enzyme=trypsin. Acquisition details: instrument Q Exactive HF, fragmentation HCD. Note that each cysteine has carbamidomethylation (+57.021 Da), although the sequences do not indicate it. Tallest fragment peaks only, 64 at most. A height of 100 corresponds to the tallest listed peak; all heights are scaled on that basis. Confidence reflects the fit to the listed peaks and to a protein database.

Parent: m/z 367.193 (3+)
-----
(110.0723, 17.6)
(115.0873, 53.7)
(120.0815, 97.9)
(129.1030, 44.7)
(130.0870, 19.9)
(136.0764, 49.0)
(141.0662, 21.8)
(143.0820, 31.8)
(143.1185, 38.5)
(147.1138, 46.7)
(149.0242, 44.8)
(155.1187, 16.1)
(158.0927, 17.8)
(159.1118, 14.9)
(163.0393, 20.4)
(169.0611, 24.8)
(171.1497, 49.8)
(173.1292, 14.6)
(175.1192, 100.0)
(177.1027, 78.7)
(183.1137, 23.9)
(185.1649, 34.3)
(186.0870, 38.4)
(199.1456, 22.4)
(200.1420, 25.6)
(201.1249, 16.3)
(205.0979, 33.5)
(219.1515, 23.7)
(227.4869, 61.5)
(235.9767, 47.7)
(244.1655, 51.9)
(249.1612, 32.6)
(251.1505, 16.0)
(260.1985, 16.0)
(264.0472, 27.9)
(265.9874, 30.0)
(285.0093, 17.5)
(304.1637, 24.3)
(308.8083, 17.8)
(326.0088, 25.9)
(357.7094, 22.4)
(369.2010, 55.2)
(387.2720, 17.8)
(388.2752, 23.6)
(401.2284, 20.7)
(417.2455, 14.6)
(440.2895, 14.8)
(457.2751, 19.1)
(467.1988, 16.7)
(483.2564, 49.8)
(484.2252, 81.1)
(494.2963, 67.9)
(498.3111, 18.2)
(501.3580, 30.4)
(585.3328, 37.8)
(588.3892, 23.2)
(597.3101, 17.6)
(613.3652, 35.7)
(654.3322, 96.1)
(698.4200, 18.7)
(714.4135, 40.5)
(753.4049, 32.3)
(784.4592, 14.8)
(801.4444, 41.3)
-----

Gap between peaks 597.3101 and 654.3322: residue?
Observed difference: 57.0221. Matching residue: glycine (G). Residue mass: 57.0215.

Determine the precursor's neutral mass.
From (m/z − 1.00728) × 3 we get 1098.557 Da.

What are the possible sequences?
{"AAGFVGLN[Deamidated]GHR": "secure, 99%"}

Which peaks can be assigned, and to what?
175.1192: y1
369.2010: y3
484.2252: y4
597.3101: y5
654.3322: y6
753.4049: y7
143.0820: b2
158.0927: y1-17
467.1988: y4-17
115.0873: a2
304.1637: int GFV
110.0723: immonium H
120.0815: immonium F